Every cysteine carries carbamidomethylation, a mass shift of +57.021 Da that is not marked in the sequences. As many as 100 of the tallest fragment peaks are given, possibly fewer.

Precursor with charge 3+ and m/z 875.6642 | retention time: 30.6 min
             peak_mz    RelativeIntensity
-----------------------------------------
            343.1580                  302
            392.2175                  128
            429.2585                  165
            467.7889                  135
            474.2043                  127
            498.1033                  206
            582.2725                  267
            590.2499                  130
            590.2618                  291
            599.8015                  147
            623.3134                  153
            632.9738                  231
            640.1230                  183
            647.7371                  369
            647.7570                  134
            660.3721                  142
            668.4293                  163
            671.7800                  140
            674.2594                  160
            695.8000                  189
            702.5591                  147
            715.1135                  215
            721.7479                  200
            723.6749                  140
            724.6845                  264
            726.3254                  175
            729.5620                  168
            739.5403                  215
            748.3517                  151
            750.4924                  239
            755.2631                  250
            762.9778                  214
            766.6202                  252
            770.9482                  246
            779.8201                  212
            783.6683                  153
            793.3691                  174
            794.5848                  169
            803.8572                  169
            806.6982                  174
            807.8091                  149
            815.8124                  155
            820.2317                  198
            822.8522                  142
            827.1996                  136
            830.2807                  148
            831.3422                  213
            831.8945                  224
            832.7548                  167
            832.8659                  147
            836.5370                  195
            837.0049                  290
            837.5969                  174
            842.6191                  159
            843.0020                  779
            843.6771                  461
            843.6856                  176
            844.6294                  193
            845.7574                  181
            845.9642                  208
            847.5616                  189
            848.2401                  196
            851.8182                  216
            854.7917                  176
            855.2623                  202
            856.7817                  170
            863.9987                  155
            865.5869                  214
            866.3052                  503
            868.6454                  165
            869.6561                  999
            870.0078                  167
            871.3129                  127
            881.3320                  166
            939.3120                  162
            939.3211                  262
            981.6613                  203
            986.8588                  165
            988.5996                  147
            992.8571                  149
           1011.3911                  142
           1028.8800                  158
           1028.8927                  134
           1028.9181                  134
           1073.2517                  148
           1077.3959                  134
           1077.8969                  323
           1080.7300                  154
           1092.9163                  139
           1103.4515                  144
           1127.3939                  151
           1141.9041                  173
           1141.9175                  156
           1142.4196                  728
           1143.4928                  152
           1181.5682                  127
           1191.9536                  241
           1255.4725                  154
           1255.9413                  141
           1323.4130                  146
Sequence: ENVEYIEREES(+79.97)DGEY(+79.97)DEFGR, probability 70% / ENVEY(+79.97)IEREESDGEY(+79.97)DEFGR, probability 20%
Positional isomers that this scan does not fully resolve.
Protein match: Zinc finger Ran-binding domain-containing protein 2 (ZRANB2, O95218) | Precursor neutral mass: 2623.971 Da
Interpreted peaks (best match): b3 = 343.1580 | b6 = 748.3517 | b13++ = 815.8124 | b14-H3PO4++ = 831.3422 | precursor-H3PO4+++ = 843.0020 | y6 = 866.3052 | precursor-H2O+++ = 869.6561 | y14++ = 939.3211 | y15-H2O++ = 986.8588 | b15-H2O++ = 992.8571 | y16++ = 1077.3959 | y16++ M+1 = 1077.8969 | y17-H3PO4++ = 1092.9163 | y17++ = 1141.9175

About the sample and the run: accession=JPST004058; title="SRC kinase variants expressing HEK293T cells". Source species: Homo sapiens. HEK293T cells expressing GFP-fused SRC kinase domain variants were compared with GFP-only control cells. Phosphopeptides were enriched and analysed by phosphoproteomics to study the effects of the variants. Conditions of this sample: strain: HEK293T; material: cell lysate; extract: TiO2 phosphopeptide enrichment. Peptides were produced with trypsin as the protease.